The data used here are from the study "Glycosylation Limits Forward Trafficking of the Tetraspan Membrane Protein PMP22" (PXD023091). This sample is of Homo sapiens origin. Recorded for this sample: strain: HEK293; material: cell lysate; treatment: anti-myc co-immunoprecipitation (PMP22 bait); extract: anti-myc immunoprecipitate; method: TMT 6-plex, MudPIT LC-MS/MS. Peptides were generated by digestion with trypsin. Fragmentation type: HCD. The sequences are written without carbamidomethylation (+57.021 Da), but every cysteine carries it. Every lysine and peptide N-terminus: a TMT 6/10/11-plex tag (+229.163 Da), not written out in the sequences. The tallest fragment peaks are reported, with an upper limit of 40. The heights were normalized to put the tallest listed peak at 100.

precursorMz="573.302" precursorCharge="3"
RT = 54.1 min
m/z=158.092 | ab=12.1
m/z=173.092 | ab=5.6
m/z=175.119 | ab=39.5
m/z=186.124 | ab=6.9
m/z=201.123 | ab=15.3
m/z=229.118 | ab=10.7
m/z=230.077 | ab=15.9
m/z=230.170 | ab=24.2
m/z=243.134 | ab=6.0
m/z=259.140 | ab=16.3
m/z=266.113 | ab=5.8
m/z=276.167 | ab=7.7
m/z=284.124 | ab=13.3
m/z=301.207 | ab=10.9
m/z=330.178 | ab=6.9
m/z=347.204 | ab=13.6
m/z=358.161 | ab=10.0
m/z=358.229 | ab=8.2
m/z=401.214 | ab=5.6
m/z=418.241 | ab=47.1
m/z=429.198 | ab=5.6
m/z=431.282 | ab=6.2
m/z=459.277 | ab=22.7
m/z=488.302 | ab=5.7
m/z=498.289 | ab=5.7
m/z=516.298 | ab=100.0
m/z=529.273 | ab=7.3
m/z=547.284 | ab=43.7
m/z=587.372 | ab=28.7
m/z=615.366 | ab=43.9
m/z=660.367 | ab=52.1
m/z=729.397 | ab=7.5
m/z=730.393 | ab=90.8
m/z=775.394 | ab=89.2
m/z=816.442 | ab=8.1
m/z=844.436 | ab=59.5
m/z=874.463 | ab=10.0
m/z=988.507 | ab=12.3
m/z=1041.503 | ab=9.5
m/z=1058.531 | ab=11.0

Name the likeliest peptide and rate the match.
AGTGVDNVDLEAATR
Match probability: 0.99

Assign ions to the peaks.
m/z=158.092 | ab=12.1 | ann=y1-NH3+
m/z=173.092 | ab=5.6 | ann=AT internal
m/z=175.119 | ab=39.5 | ann=y1+
m/z=186.124 | ab=6.9 | ann=n/a
m/z=201.123 | ab=15.3 | ann=DL-CO internal
m/z=229.118 | ab=10.7 | ann=DL internal
m/z=230.077 | ab=15.9 | ann=DN internal
m/z=230.170 | ab=24.2 | ann=tag ion
m/z=243.134 | ab=6.0 | ann=LE internal
m/z=259.140 | ab=16.3 | ann=y2-NH3+
m/z=266.113 | ab=5.8 | ann=n/a
m/z=276.167 | ab=7.7 | ann=y2+
m/z=284.124 | ab=13.3 | ann=n/a
m/z=301.207 | ab=10.9 | ann=b1+
m/z=330.178 | ab=6.9 | ann=y3-NH3+
m/z=347.204 | ab=13.6 | ann=y3+
m/z=358.161 | ab=10.0 | ann=DLE internal
m/z=358.229 | ab=8.2 | ann=b2+
m/z=401.214 | ab=5.6 | ann=y4-NH3+
m/z=418.241 | ab=47.1 | ann=y4+
m/z=429.198 | ab=5.6 | ann=DLEA internal
m/z=431.282 | ab=6.2 | ann=a3+
m/z=459.277 | ab=22.7 | ann=b3+
m/z=488.302 | ab=5.7 | ann=a4+
m/z=498.289 | ab=5.7 | ann=b4-H2O+
m/z=516.298 | ab=100.0 | ann=b4+
m/z=529.273 | ab=7.3 | ann=y5-H2O+
m/z=547.284 | ab=43.7 | ann=y5+
m/z=587.372 | ab=28.7 | ann=a5+
m/z=615.366 | ab=43.9 | ann=b5+
m/z=660.367 | ab=52.1 | ann=y6+
m/z=729.397 | ab=7.5 | ann=n/a
m/z=730.393 | ab=90.8 | ann=b6+
m/z=775.394 | ab=89.2 | ann=y7+
m/z=816.442 | ab=8.1 | ann=a7+
m/z=844.436 | ab=59.5 | ann=b7+
m/z=874.463 | ab=10.0 | ann=y8+
m/z=988.507 | ab=12.3 | ann=y9+
m/z=1041.503 | ab=9.5 | ann=b9-NH3+
m/z=1058.531 | ab=11.0 | ann=b9+

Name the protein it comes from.
D-3-phosphoglycerate dehydrogenase (PHGDH, O43175), residues 76 to 90.